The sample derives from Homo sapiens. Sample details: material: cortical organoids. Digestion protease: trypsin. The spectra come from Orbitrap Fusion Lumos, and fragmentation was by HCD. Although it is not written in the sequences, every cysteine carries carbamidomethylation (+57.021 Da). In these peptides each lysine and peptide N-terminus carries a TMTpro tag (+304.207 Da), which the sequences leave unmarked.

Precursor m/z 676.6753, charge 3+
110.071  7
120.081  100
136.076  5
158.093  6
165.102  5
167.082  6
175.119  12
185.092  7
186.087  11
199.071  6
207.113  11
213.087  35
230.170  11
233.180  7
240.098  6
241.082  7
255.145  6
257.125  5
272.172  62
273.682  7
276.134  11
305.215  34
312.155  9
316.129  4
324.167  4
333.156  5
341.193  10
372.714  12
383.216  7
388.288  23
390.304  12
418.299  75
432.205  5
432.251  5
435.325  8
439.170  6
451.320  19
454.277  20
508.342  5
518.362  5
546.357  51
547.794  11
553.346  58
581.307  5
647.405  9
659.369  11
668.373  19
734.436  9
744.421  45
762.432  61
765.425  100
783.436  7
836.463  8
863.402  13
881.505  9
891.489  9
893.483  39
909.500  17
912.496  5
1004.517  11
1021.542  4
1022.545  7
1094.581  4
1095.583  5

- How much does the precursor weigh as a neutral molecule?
  The neutral mass is 2027.004 Da, from (m/z − 1.00728) × 3.

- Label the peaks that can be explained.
  175.119 y1 +R | 272.172 y2 +P | 439.170 y3 +S[Phospho] | 863.402 y7 | 432.205 y7^2+ | 418.299 b1 +L | 546.357 b2 +Q | 762.432 b4 +ES | 909.500 b5 +F | 1094.581 b7 +QG | 158.093 y1-NH3 | 255.145 y2-NH3 | 341.193 y3-H3PO4 | 454.277 y4-H3PO4 | 553.346 y5-H3PO4 | 668.373 y6-H3PO4 | 765.425 y7-H3PO4 | 383.216 y7-H3PO4^2+ | 836.463 y8-H3PO4 | 893.483 y9-H3PO4 | 1021.542 y10-H3PO4 | 744.421 b4-H2O | 891.489 b5-H2O | 390.304 a1 | 518.362 a2 | 647.405 a3 | 734.436 a4 | 881.505 a5 | 185.092 int. PD-CO | 186.087 int. QG | 213.087 int. PD | 257.125 int. QGA | 276.134 int. FQ | 312.155 int. PDV | 333.156 int. FQG | 120.081 imm(F) | 305.215 tag ion | 1095.583 b7 isotope

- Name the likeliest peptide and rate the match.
  1. LQESFQGAPDVIS[Phospho]PR: very strong

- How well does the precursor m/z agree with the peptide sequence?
  With a calculated m/z of 676.6756, the error comes to -0.4 ppm.

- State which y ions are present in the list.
  y1, y2, y3 and y7.

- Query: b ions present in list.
  b1, b2, b4, b5 and b7.